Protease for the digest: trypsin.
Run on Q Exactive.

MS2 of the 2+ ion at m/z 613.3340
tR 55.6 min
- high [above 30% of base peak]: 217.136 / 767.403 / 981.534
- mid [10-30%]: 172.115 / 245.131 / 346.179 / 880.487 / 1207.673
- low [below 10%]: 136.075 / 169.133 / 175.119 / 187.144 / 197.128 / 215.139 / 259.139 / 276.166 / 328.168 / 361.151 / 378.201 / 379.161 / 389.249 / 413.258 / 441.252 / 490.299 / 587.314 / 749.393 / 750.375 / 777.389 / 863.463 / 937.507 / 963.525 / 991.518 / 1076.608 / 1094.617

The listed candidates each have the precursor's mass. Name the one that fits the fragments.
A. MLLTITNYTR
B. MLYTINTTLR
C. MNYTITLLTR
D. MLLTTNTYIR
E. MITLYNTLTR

Option E.

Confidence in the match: 99%
Marked peaks:
- 136.075: imm(Y)
- 175.119: y1
- 187.144: int. IT-CO
- 197.128: int. IT-H2O
- 215.139: int. IT
- 217.136: a2
- 245.131: b2
- 259.139: y2-NH3
- 276.166: y2
- 328.168: b3-H2O
- 346.179: b3
- 361.151: int. YNT-H2O
- 378.201: int. TLY
- 379.161: int. YNT
- 389.249: y3
- 441.252: b4-H2O
- 490.299: y4
- 587.314: y5-NH3
- 749.393: y6-H2O
- 750.375: y6-NH3
- 767.403: y6
- 863.463: y7-NH3
- 880.487: y7
- 963.525: y8-H2O
- 981.534: y8
- 1076.608: y9-H2O
- 1094.617: y9